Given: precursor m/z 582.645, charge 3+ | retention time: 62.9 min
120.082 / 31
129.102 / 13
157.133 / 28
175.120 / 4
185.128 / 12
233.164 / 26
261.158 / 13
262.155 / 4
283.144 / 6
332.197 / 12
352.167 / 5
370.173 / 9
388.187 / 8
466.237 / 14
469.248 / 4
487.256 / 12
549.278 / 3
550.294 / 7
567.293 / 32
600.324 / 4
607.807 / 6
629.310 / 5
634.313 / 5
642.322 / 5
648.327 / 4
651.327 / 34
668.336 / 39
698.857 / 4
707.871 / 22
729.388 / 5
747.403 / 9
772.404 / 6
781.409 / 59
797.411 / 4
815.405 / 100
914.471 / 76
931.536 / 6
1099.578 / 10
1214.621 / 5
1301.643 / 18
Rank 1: AIFLSDGKVFTTGFSR (confidence 0.99)
Modified residues: none; Elemental formula: C81H124N20O23; Calculated mass: 1744.9148 Da; Intensity explained: 86%; Cleavages seen: 12 of 15; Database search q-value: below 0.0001; Order not shown by the fragments: A1-I2, G7-K8, G13-F14
Fragment matches: 120.082 immonium F, 157.133 a(2), 175.120 y(1), 185.128 b(2), 233.164 IF-CO internal, 261.158 IF internal, 262.155 y(2), 332.197 b(3), 466.237 y(4), 549.278 y(5)-H2O, 550.294 y(10)++, 567.293 y(5), 607.807 y(11)++, 642.322 y(12)-H2O++, 651.327 y(12)++, 668.336 y(6), 698.857 y(13)-H2O++, 707.871 y(13)++, 772.404 y(14)-H2O++, 781.409 y(14)++, 815.405 y(7), 914.471 y(8), 931.536 b(9), 1099.578 y(10), 1214.621 y(11), 1301.643 y(12)

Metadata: The specimen is from Cyprinus carpio. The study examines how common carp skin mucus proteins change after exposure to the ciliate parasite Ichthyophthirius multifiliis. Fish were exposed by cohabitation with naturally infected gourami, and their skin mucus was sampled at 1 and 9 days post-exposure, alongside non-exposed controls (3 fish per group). The sample: material: skin mucus; treatment: non-exposed control; group: non-exposed control. The peptides result from digestion with trypsin. The instrument used was TripleTOF 5600.